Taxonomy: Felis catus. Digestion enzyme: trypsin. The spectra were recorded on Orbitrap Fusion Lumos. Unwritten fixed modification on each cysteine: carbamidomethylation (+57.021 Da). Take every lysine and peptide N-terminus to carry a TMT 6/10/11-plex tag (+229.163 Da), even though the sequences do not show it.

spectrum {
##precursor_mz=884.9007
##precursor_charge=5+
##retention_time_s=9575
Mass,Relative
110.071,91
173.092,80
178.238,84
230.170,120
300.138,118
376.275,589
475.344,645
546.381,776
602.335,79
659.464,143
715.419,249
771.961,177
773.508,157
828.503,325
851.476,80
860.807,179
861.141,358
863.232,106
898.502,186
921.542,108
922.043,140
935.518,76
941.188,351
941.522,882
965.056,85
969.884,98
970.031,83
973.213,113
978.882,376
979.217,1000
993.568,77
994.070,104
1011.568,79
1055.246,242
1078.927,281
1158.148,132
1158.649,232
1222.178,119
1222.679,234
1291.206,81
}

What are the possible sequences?
LGSDLKLEDILWSGLTDQHIQLPMAITAENLAVK
Probability: 0.99

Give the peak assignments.
376.275: y1; 475.344: y2; 546.381: y3; 659.464: y4; 773.508: y5; 602.335: b4; 715.419: b5; 771.961: b10(2+); 828.503: b11(2+); 921.542: b12(2+); 965.056: b13(2+); 993.568: b14(2+); 1158.148: b17(2+); 1222.178: b18(2+); 860.807: b19(3+); 898.502: b20(3+); 941.188: b21(3+); 978.882: b22(3+); 173.092: int(TA); 300.138: int(PMA); 110.071: immonium H; 230.170: tag ion; 861.141: b19(3+) isotope; 922.043: b12(2+) isotope; 941.522: b21(3+) isotope; 979.217: b22(3+) isotope; 994.070: b14(2+) isotope; 1158.649: b17(2+) isotope; 1222.679: b18(2+) isotope

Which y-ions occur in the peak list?
y1, y2, y3, y4 and y5.

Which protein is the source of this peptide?
Acetyl-CoA acyltransferase 2 (ACAA2, A0ABI7Y556), residues 138 to 171.

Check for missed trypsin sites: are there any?
1 (after K6).

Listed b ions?
b4, b5, b10, b11, b12, b13, b14, b17, b18, b19, b20, b21 and b22.